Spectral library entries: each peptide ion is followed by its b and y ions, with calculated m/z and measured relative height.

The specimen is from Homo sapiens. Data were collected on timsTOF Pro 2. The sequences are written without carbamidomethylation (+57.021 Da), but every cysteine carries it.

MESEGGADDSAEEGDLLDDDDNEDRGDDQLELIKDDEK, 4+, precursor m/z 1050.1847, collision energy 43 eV
> 261.0904 (int. 49) <b2>
> 348.1224 (int. 100) <b3>
> 391.1823 (int. 70) <y3>
> 477.1650 (int. 52) <b4>
> 506.2093 (int. 21) <y4>
> 591.2079 (int. 96) <b6>
> 662.2450 (int. 42) <b7>
> 777.2720 (int. 74) <b8>
> 979.3309 (int. 93) <b10>
> 989.5150 (int. 55) <y8>
> 1050.3680 (int. 62) <b11>
> 1246.5308 (int. 71) <y21(2+)>

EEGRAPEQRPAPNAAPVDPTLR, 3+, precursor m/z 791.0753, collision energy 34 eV
> 486.3035 (int. 100) <y4>
> 527.2573 (int. 69) <b9(2+)>
> 769.3475 (int. 30) <b7>
> 797.4516 (int. 33) <y7>
> 801.9391 (int. 41) <y15(2+)>
> 868.4887 (int. 49) <y8>
> 914.9869 (int. 60) <y17(2+)>
> 943.4612 (int. 38) <b18(2+)>
> 950.5054 (int. 47) <y18(2+)>

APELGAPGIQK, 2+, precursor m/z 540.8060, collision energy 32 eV
> 298.1397 (int. 28) <b3>
> 411.2238 (int. 28) <b4>
> 468.2453 (int. 41) <b5>
> 539.2824 (int. 50) <b6>
> 542.3297 (int. 34) <y5>
> 613.3668 (int. 44) <y6>
> 670.3882 (int. 100) <y7>
> 693.3566 (int. 37) <b8>
> 783.4723 (int. 54) <y8>
> 806.4407 (int. 23) <b9>
> 912.5149 (int. 32) <y9>
> 934.4993 (int. 26) <b10>
> 1009.5677 (int. 26) <y10>

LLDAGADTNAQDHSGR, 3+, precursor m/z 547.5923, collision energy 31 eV
> 232.1404 (int. 55) <y2>
> 319.1725 (int. 61) <y3>
> 342.2024 (int. 66) <b3>
> 442.7021 (int. 79) <y8(2+)>
> 456.2314 (int. 54) <y4>
> 493.2259 (int. 49) <y9(2+)>
> 550.7394 (int. 70) <y10(2+)>
> 571.2583 (int. 69) <y5>
> 586.2580 (int. 97) <y11(2+)>
> 614.7687 (int. 67) <y12(2+)>
> 650.2872 (int. 44) <y13(2+)>
> 699.3169 (int. 79) <y6>
> 707.8007 (int. 63) <y14(2+)>
> 764.3428 (int. 100) <y15(2+)>
> 770.3540 (int. 57) <y7>
> 884.3969 (int. 37) <y8>
> 985.4446 (int. 43) <y9>
> 1100.4716 (int. 33) <y10>

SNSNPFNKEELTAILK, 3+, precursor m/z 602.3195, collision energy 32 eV
> 289.1143 (int. 56) <b3>
> 373.2809 (int. 88) <y3>
> 403.1572 (int. 51) <b4>
> 444.3181 (int. 36) <y4>
> 545.3657 (int. 76) <y5>
> 579.8401 (int. 58) <y10(2+)>
> 658.4498 (int. 41) <y6>
> 681.3203 (int. 41) <b12(2+)>
> 701.9006 (int. 100) <y12(2+)>
> 758.9221 (int. 84) <y13(2+)>
> 761.3213 (int. 18) <b7>
> 787.4924 (int. 69) <y7>
> 802.4381 (int. 99) <y14(2+)>
> 859.4596 (int. 55) <y15(2+)>
> 916.5350 (int. 46) <y8>
> 1044.6299 (int. 36) <y9>
> 1147.5015 (int. 19) <b10>
> 1158.6729 (int. 19) <y10>

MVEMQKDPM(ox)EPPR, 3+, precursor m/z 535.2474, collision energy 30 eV
> 360.1588 (int. 33) <b3>
> 369.2245 (int. 48) <y3>
> 371.6812 (int. 100) <y6(2+)>
> 493.2422 (int. 58) <y8(2+)>
> 498.2671 (int. 33) <y4>
> 645.3025 (int. 36) <y5>
> 687.3130 (int. 51) <y11(2+)>
> 736.8472 (int. 23) <y12(2+)>
> 742.3552 (int. 36) <y6>
> 857.3822 (int. 39) <y7>
> 985.4772 (int. 9) <y8>

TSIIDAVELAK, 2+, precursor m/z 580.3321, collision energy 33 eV
> 331.2340 (int. 57) <y3>
> 415.2551 (int. 29) <b4>
> 460.2766 (int. 45) <y4>
> 559.3450 (int. 35) <y5>
> 601.3192 (int. 100) <b6>
> 630.3821 (int. 34) <y6>
> 745.4091 (int. 57) <y7>
> 829.4302 (int. 51) <b8>
> 858.4931 (int. 46) <y8>
> 971.5771 (int. 53) <y9>

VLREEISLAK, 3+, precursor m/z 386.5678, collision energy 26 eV
> 266.1787 (int. 13) <y5(2+)>
> 369.2609 (int. 67) <b3>
> 418.2660 (int. 99) <y4>
> 473.2718 (int. 100) <y8(2+)>
> 498.3035 (int. 46) <b4>
> 529.8138 (int. 76) <y9(2+)>
> 531.3501 (int. 51) <y5>
> 627.3461 (int. 68) <b5>
> 740.4301 (int. 28) <b6>
> 789.4352 (int. 30) <y7>
> 827.4622 (int. 47) <b7>
> 940.5462 (int. 41) <b8>

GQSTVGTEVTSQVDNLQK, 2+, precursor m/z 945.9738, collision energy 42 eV
> 473.2354 (int. 74) <b5>
> 617.3253 (int. 92) <y5>
> 760.3472 (int. 100) <b8>
> 844.4523 (int. 55) <y7>
> 931.4843 (int. 38) <y8>
> 1047.4952 (int. 32) <b11>
> 1131.6005 (int. 55) <y10>